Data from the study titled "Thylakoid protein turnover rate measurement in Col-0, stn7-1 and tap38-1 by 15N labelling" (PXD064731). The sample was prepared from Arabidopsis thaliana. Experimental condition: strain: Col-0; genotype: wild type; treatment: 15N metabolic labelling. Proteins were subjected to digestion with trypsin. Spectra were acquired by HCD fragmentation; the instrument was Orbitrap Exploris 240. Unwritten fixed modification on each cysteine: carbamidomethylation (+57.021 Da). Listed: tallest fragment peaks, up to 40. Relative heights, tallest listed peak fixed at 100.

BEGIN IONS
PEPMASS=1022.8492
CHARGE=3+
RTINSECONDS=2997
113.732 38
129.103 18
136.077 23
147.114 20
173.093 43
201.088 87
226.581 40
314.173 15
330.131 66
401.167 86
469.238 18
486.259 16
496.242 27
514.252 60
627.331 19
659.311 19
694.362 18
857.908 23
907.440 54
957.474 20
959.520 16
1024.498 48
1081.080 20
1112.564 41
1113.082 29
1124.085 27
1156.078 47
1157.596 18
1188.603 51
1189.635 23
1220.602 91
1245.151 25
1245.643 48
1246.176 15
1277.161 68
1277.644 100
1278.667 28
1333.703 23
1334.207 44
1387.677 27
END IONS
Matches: {"AEEALIESGLNYAIVRPGGM(ox)ERPTDAYK": "90%"}
PTMs: oxidation on M20
Molecular formula: C133H212N36O45S
Precursor error: +4.2 ppm
Explained intensity: 56%
Bonds covered: 9 of 27
Peak assignments: 129.103 [y(1)-H2O], 136.077 [Imm-Y], 147.114 [y(1)], 173.093 [a(2)], 201.088 [b(2)], 314.173 [internal EAL], 330.131 [b(3)], 401.167 [b(4)], 486.259 [a(5)], 496.242 [y(4)], 514.252 [b(5)], 627.331 [b(6)], 1112.564 [y(20)(2+)], 1124.085 [y(21)-CH4SO(2+)], 1156.078 [y(21)(2+)], 1188.603 [y(22)-CH4SO(2+)], 1220.602 [y(22)(2+)], 1277.644 [b(24)-NH3(2+)]